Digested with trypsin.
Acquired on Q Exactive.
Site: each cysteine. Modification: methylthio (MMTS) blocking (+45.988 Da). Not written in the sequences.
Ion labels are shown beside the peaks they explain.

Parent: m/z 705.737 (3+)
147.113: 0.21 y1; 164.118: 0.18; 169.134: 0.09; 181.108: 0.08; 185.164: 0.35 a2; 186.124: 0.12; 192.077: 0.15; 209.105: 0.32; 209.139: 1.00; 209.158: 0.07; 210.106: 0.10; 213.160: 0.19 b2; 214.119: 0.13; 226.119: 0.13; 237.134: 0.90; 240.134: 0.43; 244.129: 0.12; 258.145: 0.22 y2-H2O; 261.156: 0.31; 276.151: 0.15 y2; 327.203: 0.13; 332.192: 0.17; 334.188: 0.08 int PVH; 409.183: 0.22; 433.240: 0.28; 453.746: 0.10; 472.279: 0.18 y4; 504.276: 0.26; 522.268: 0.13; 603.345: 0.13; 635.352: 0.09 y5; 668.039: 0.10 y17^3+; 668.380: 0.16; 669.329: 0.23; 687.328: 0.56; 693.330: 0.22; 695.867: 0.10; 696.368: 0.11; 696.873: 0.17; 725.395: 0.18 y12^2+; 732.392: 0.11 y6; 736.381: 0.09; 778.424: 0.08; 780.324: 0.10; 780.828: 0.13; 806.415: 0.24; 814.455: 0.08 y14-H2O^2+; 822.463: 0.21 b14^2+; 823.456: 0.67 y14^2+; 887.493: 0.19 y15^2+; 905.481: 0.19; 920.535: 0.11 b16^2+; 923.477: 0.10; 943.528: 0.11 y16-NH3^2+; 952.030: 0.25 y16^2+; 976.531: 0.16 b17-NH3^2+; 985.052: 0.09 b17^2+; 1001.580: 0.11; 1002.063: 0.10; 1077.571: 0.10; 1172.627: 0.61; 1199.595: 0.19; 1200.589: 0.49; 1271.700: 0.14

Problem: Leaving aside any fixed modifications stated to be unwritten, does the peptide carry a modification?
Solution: No, none.

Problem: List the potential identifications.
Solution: IVEKPVHIDRPVPYPVEK
Confidence: 0.99